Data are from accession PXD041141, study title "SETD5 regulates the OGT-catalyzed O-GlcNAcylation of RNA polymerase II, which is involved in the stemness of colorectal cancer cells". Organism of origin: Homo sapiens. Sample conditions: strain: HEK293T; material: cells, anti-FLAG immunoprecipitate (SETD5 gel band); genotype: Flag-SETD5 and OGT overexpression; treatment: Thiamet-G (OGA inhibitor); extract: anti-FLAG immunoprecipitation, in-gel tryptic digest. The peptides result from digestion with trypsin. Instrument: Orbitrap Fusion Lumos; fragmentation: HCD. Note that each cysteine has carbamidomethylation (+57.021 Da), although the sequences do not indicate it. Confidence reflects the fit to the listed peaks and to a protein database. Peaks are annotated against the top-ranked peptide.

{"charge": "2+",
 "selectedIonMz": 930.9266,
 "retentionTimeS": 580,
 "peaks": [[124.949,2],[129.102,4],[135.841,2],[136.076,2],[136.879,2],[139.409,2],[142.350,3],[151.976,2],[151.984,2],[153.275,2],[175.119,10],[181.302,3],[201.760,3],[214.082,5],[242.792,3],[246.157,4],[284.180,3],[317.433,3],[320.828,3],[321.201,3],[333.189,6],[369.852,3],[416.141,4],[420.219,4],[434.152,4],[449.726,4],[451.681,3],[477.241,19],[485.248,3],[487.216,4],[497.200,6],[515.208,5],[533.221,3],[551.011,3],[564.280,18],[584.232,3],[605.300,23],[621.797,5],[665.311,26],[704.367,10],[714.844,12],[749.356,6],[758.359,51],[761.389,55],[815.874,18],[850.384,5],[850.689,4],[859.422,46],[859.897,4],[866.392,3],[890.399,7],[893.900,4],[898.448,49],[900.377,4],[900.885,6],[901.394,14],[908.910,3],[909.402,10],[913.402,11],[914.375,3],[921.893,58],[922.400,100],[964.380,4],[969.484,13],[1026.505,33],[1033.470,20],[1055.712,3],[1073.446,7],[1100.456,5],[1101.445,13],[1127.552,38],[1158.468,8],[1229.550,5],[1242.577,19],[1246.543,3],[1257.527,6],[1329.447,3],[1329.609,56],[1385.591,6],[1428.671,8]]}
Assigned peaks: 175.119 = y1 +R, 246.157 = y2 +A, 333.189 = y3 +S, 420.219 = y4 +S, 477.241 = y5 +G, 605.300 = y6 +Q, 704.367 = y7 +V, 761.389 = y8 +G, 898.448 = y9 +H, 969.484 = y10 +A, 485.248 = y10(2+), 1026.505 = y11 +G, 1127.552 = y12 +T, 564.280 = y12(2+), 1242.577 = y13 +D, 621.797 = y13(2+), 1329.609 = y14 +S, 665.311 = y14(2+), 1428.671 = y15 +V, 714.844 = y15(2+), 758.359 = y16(2+) +S, 1100.456 = b12, 749.356 = y16-H2O(2+), 850.384 = y18-NH3(2+), 893.900 = y19-NH3(2+), 214.082 = b3-H2O, 416.141 = b5-NH3, 515.208 = b6-NH3
ID: GSSNSVSDTGAHGVQGSSAR [99%]
Modifications: none | Precursor error: +1.5 ppm | Bond coverage: 16 of 19 | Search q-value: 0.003 | Precursor neutral mass: 1859.839 Da | Specificity: one end was not made by the enzyme